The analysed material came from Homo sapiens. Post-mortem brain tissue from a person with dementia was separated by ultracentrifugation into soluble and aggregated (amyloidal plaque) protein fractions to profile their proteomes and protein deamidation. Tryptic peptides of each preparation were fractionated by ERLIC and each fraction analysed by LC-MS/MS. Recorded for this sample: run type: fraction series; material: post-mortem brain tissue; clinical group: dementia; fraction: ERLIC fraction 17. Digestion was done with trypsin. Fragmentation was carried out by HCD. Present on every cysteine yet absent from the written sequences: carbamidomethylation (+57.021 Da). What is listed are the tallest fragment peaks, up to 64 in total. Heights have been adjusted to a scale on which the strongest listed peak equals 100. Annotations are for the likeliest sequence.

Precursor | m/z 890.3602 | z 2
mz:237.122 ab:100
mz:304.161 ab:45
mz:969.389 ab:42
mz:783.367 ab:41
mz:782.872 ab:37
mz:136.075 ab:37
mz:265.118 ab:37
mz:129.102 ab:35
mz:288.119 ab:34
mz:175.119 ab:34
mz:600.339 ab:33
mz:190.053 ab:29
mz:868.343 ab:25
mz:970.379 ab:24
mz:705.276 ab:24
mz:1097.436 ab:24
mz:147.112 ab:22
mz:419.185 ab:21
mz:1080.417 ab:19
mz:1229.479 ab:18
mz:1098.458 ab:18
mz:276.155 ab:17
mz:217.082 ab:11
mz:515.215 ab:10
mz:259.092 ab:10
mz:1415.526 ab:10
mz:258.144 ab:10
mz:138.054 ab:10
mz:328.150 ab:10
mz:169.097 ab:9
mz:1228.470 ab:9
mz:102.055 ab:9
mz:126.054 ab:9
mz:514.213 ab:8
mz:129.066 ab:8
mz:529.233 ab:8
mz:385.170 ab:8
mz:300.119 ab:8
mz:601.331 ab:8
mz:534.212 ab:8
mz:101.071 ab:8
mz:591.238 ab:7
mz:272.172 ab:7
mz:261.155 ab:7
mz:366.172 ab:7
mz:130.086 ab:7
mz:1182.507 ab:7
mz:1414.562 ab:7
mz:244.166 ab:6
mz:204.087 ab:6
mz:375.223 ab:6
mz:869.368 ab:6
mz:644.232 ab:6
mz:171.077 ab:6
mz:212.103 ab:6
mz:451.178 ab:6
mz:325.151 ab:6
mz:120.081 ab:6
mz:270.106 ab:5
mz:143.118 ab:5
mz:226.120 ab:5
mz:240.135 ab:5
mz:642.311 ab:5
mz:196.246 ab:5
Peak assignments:
175.119	y1
304.161	y2
419.185	y3
534.212	y4
591.238	y5
705.276	y6
868.343	y7
969.389	y8
1097.436	y9
1228.470	y10
1414.562	y12
265.118	b2
366.172	b3
1080.417	y9-NH3
1229.479	b11-NH3
237.122	a2
217.082	internal-TD
270.106	internal-TDA-H2O
288.119	internal-TDA
451.178	internal-YTDA
101.071	Imm-Q
102.055	Imm-E
136.075	Imm-Y
ID: TYTDAMQTYNGN(deam)DER [0.95]; alternatively TYTDAMQTYN(deam)GNDER [0.05]
Calculated mass: 1778.7054 Da
Error: +0.3 ppm
Matched intensity: 52%
Backbone bonds with an ion: 12 of 14
From protein: Tetraspanin-7 (TSPAN7, P41732)
Residues: 123-137
Precursor neutral mass: 1778.706 Da